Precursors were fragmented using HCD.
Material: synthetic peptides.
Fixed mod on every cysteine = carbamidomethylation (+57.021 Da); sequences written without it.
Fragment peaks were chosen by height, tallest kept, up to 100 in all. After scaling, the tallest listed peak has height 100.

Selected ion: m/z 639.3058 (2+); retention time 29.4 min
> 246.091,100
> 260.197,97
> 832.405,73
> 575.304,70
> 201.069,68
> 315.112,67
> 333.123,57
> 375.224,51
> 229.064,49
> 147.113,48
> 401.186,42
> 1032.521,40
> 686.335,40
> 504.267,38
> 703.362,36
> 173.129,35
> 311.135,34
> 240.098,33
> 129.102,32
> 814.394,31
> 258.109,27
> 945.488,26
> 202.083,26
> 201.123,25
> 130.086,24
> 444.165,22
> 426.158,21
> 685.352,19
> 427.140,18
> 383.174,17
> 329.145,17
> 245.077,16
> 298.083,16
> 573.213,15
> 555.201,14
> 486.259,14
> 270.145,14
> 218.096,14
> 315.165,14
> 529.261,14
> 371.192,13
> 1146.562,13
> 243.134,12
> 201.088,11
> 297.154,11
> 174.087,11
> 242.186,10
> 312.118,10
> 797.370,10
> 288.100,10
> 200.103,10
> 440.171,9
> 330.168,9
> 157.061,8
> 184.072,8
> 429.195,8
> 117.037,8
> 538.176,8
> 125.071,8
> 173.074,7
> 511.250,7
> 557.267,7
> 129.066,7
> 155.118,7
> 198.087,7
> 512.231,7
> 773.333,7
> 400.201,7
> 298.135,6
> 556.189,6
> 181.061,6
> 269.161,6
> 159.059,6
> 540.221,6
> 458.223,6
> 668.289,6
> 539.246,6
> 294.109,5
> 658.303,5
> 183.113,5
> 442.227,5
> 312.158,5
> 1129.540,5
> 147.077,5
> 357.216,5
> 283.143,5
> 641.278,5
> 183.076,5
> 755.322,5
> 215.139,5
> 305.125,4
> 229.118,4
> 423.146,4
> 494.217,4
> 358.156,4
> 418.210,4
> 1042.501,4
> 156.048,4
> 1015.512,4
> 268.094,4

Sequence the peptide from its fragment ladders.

Precursor: m/z 639.3058; charge: 2+; neutral mass: 1276.597 Da.

Here is the y series, read from the C-terminus and starting from water plus a proton (19.018):
y1 147.113: +128.095 = K
y2 260.197: +113.084 = L/I
y3 375.224: +115.027 = D
y4 504.267: +129.043 = E
y5 575.304: +71.037 = A
y6 703.362: +128.058 = Q
y7 832.405: +129.043 = E
y8 945.488: +113.083 = L/I
y9 1032.521: +87.033 = S
y10 1146.562: +114.041 = N
End of the y ladder to MH+: 131.04 = M

The b ladder begins at 1.007 (a proton) and is read from the N-terminus:
b2 246.091: +245.084 = a gap consistent with M + N
b3 333.123: +87.032 = S

Matched to MNSLEQAEDLK, 1276.597 Da calc. Caveat: nothing in these steps tells L from I.

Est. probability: 0.99
Explained peaks:
| m/z | ion |
|---|---|
| 129.102 | y1-18 |
| 130.086 | y1-17 |
| 147.113 | y1 |
| 173.129 | int. SL-28 |
| 174.087 | int. NS-28 |
| 183.076 | int. AE-18 |
| 183.113 | int. SL-18 |
| 184.072 | int. NS-18 |
| 200.103 | int. QA |
| 201.088 | int. AE |
| 201.123 | int. SL |
| 202.083 | int. NS |
| 215.139 | int. LE-28 |
| 218.096 | a2 |
| 229.064 | b2-17 |
| 229.118 | int. DL |
| 240.098 | int. EQ-18 |
| 242.186 | y2-18 |
| 243.134 | int. LE |
| 245.077 | int. ED |
| 246.091 | b2 |
| 258.109 | int. EQ |
| 260.197 | y2 |
| 297.154 | int. NSL-18 |
| 305.125 | a3 |
| 311.135 | int. EQA-18 |
| 312.158 | int. SLE-18 |
| 315.112 | b3-18 |
| 315.165 | int. NSL |
| 329.145 | int. EQA |
| 330.168 | int. SLE |
| 333.123 | b3 |
| 357.216 | y3-18 |
| 371.192 | int. LEQ |
| 375.224 | y3 |
| 429.195 | int. AEDL |
| 442.227 | int. LEQA |
| 458.223 | int. SLEQ |
| 486.259 | y4-18 |
| 504.267 | y4 |
| 575.304 | y5 |
| 685.352 | y6-18 |
| 686.335 | y6-17 |
| 703.362 | y6 |
| 814.394 | y7-18 |
| 832.405 | y7 |
| 945.488 | y8 |
| 1032.521 | y9 |
| 1129.540 | y10-17 |
| 1146.562 | y10 |